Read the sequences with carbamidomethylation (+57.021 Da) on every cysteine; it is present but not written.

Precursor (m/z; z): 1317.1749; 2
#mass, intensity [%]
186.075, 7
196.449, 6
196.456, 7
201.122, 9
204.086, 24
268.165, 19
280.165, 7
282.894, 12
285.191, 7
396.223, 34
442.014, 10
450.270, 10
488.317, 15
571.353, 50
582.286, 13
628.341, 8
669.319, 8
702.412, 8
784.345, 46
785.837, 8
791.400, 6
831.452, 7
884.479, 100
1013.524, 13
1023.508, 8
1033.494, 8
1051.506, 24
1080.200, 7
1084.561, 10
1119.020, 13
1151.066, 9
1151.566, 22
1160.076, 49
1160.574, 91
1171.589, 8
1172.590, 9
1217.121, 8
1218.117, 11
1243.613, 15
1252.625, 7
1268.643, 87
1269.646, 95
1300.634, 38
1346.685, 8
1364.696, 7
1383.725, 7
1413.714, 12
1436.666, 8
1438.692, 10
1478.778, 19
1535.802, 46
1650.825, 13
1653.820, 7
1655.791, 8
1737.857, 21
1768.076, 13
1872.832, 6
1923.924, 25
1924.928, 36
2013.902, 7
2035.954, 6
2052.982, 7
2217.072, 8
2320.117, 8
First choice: LSIPGLQGESDGPLPSAEPSEPSLVR picked at isotope +1
Confidence in the match: moderate
Other contenders: LSIPGLQ[+0.9840]GESDGPLPSAEPSEPSLVR [very low]
Protein match: Fatty acid synthase (FASN, A0A671VFH0)
Location: 1163-1188
Organism: Sparus aurata
Neutral mass: 2632.335 Da (M+1 peak)
Fragment matches for the leading candidate: [(201.122, "b(2)"), (268.165, "internal-IPG"), (396.223, "internal-PGLQ"), (450.270, "b(5)-H2O"), (571.353, "y(5)"), (582.286, "internal-PGLQGE"), (884.479, "y(8)"), (1013.524, "y(9)"), (1084.561, "y(10)"), (1151.066, "y(23)-H2O²⁺"), (1151.566, "y(23)-NH3²⁺"), (1160.076, "y(23)²⁺"), (1160.574, "y(23)²⁺ iso1"), (1171.589, "y(11)"), (1172.590, "y(11) iso1"), (1268.643, "y(12)"), (1269.646, "y(12) iso1"), (1346.685, "b(14)-H2O"), (1364.696, "b(14)"), (1478.778, "y(14)"), (1535.802, "y(15)"), (1650.825, "y(16)"), (1737.857, "y(17)"), (1923.924, "y(19)"), (1924.928, "y(19) iso1")]

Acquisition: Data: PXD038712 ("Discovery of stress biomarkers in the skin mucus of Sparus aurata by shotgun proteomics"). Organism of origin: Sparus aurata. Recorded for this sample: material: skin mucus; treatment: hypoxia. Proteins were subjected to digestion with trypsin. MS used: Q Exactive.